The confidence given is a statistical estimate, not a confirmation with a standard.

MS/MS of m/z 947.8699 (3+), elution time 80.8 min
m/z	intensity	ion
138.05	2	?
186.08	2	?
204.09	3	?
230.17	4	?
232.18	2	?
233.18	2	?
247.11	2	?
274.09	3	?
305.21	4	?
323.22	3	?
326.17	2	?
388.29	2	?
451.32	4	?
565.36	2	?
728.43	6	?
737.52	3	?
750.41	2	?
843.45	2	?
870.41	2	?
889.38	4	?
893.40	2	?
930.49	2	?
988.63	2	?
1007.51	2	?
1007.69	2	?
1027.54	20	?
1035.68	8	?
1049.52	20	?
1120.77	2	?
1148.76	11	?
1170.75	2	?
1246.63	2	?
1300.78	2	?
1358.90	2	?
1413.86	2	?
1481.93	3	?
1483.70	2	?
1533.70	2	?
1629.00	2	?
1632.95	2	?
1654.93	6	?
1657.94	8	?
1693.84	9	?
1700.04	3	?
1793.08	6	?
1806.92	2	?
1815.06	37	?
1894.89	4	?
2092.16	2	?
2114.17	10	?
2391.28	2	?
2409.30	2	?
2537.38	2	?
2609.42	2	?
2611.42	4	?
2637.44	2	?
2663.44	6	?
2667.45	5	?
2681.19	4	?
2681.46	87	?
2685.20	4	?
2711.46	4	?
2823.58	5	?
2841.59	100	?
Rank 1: no reliable match
Precursor neutral mass: 2840.588 Da

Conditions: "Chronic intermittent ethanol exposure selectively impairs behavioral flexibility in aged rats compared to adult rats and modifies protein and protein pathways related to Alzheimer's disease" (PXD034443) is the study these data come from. The sample was prepared from Rattus norvegicus. Experimental condition: material: hippocampus; time: aged (70 weeks old at start); tmt mix: ethanol gavage and water gavage rats; fraction: 18. Enzyme used for proteolysis: trypsin. Note that the instrument was Q Exactive HF.